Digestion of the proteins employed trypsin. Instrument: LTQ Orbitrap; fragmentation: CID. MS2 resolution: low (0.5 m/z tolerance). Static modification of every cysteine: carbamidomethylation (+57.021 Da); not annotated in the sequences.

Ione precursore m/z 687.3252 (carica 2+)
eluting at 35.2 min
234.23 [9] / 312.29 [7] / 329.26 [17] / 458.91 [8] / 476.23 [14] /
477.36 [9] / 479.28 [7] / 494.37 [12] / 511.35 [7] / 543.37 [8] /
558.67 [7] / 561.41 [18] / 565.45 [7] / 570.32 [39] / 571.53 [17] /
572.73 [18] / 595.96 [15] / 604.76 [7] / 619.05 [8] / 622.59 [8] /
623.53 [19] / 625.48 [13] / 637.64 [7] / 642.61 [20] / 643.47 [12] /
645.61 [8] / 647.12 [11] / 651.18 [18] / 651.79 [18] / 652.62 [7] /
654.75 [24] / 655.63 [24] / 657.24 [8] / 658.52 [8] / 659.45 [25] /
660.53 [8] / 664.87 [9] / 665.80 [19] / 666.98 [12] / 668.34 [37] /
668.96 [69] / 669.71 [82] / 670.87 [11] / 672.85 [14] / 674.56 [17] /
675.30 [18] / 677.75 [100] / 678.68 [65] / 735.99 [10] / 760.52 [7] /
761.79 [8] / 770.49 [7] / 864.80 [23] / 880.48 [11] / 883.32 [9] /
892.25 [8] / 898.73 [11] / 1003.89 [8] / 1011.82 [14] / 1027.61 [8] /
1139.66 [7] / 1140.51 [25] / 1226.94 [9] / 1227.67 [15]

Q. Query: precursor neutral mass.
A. A neutral mass of 1372.636 Da follows from (m/z − 1.00728) × 2.

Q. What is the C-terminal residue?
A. K, lysine.

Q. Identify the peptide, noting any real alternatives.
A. AYQQM(ox)LEM(ox)ISK
Posterior probability: 99%

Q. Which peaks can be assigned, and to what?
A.
234.23 y2
312.29 y5^2
329.26 y3-H2O
494.37 y4
570.32 y9^2
623.53 y5
880.48 b7
883.32 y7
1011.82 y8
1027.61 b8
1139.66 y9
1140.51 b9
1227.67 b10

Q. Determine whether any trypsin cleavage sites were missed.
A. Count: 0.

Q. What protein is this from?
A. VASt domain-containing protein (Tb11.01.7530, Q381J9), residues 201 to 211.